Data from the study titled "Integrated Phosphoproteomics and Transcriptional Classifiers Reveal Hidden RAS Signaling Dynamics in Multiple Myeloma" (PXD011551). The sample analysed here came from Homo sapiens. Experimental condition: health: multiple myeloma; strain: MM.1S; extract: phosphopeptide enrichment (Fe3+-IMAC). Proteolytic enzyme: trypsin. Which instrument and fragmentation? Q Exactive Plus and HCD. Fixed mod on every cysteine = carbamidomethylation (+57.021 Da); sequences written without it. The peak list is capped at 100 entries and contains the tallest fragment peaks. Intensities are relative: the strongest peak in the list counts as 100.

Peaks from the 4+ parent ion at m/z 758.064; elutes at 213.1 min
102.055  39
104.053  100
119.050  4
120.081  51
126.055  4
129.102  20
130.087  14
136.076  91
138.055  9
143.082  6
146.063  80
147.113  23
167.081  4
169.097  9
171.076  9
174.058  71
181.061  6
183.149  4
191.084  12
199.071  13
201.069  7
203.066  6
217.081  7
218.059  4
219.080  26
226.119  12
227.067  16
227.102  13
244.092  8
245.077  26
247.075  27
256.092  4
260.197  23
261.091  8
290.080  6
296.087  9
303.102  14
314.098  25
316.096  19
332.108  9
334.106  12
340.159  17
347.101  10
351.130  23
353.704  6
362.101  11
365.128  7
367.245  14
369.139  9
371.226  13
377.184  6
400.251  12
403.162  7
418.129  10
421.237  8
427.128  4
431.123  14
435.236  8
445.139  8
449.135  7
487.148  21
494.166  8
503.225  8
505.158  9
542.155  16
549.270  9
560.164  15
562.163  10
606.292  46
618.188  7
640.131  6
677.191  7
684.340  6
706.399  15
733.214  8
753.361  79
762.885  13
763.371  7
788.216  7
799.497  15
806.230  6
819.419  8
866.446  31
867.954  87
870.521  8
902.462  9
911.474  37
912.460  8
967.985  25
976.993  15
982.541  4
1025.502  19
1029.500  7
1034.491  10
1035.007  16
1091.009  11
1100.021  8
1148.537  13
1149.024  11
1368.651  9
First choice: (+42.01)-MEDSMDMDMS(+79.97)PLRPQNYLFGCELK
Conf.: 90%
Runners-up: (+42.01)-MEDS(+79.97)MDMDMSPLRPQNYLFGCELK, probability 10%
The doubt is over which residue is modified.
PTMs: acetylation on the N-terminus and phosphorylation on S10
From protein: Nucleophosmin (NPM1, P06748)
Location: 1-24
Identified fragments for the leading candidate:
  102.055 immonium E
  104.053 immonium M
  120.081 immonium F
  129.102 y1-H2O
  130.087 y1-NH3
  136.076 immonium Y
  146.063 a1
  147.113 y1
  174.058 b1
  191.084 SM-CO internal
  201.069 SM-H2O internal
  203.066 DS internal
  217.081 ED-CO internal
  218.059 GC internal
  219.080 SM internal
  226.119 PQ internal
  227.067 ED-H2O internal
  245.077 ED internal
  247.075 MD internal
  260.197 y2
  290.080 CE internal
  303.102 b2
  314.098 EDS-H2O internal
  316.096 DSM-H2O internal
  332.108 EDS internal
  334.106 DSM internal
  347.101 GCE internal
  362.101 DMD internal
  365.128 FGC internal
  367.245 PLR internal
  371.226 y3-H2O
  377.184 y6^2
  403.162 CEL internal
  418.129 b3
  449.135 DSMD internal
  487.148 b4-H2O
  503.225 PQNY internal
  505.158 b4
  549.270 y4
  606.292 y5
  618.188 b5-H2O
  706.399 PLRPQN internal
  733.214 b6-H2O
  753.361 y6
  762.885 y12^2
  819.419 y13^2
  866.446 y7
  867.954 y14^2
  902.462 y15-H3PO4^2
  967.985 y16-H3PO4^2
  1025.502 y17-H3PO4^2
  1029.500 y8
  1091.009 y18-H3PO4^2
  1148.537 y19-H3PO4^2
  1368.651 y11